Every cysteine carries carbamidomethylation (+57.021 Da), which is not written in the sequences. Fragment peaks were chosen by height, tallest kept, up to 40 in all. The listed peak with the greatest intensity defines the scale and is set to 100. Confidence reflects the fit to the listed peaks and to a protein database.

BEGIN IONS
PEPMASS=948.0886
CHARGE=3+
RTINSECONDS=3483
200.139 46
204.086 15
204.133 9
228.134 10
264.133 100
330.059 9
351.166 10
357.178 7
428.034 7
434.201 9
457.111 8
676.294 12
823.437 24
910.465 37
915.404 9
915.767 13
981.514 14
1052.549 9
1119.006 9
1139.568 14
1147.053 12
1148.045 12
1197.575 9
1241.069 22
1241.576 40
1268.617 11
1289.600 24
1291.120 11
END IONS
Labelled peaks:
y8	823.437
y9 +S	910.465
y10 +A	981.514
y11 +A	1052.549
y12 +S	1139.568
y13 +E	1268.617
y23^2	1147.053
y24^2 +T	1197.575
y25^2 +S	1241.069
y26^2 +P	1289.600
b3-98	264.133
b4-98	351.166
y25^2+i	1241.576
Putative IDs:
1) S[Phospho]PPSTGSTYGSSQKEESAASGGAAYTKR (prob. 0.85)
Mods: phosphorylation on S1
Theoretical neutral mass: 2841.2454 Da
Mass error: -0.5 ppm
Explained intensity: 64%
Bonds covered: 10 of 27
Source protein: Thyroid hormone receptor-associated protein 3 (THRAP3, A0A5F8ADF5)
Position in protein: 320-347
Residues the ladder does not order: S1-P2, G6-E15, G21-R28

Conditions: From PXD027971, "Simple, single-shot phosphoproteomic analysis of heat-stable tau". The study covers Macaca mulatta and Rattus norvegicus. Recorded for this sample: material: dorsolateral prefrontal cortex; time: 28.6 years of age; age group: aged; extract: heat-stable fraction, TiO2 phosphopeptide enrichment. Digested with trypsin. Which instrument? Q Exactive.